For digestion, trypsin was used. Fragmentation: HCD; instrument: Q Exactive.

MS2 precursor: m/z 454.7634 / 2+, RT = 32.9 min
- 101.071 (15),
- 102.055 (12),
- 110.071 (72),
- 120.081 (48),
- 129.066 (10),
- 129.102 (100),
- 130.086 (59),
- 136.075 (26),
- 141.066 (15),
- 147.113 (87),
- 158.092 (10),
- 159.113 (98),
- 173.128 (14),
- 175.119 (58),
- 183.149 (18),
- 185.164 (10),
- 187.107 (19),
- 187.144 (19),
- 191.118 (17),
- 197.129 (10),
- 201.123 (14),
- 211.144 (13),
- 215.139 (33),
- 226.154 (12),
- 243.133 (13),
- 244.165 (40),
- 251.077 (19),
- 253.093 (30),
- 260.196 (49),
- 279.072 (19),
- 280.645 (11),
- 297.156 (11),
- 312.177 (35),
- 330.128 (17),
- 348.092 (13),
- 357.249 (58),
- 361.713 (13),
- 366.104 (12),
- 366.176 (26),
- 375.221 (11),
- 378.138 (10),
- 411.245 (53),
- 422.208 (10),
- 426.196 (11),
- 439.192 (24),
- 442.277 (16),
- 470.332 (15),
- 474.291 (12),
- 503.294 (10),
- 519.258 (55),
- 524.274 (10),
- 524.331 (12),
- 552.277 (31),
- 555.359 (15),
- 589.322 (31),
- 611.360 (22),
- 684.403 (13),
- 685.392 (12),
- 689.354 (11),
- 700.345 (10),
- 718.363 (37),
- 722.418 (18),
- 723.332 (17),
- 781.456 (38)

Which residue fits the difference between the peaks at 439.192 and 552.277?
The spacing comes out at 113.085. That corresponds to leucine or isoleucine (L/I), residue mass 113.084.

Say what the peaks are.
129.102 y1-H2O, 159.113 a2, 147.113 y1, 110.071 immonium H, 130.086 y1-NH3, 357.249 y3, 411.245 y7 2+, 260.196 y2, 552.277 b5, 366.176 internal DHL, 439.192 b4, 187.107 b2, 722.418 y6, 470.332 y4, 361.713 y6 2+

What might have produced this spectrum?
1) SVDHLPLK, high, 99%

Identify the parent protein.
COP9 signalosome complex subunit 6 (CSN6, Q9VCY3), residues 173 to 180.

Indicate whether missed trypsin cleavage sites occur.
No missed cleavages.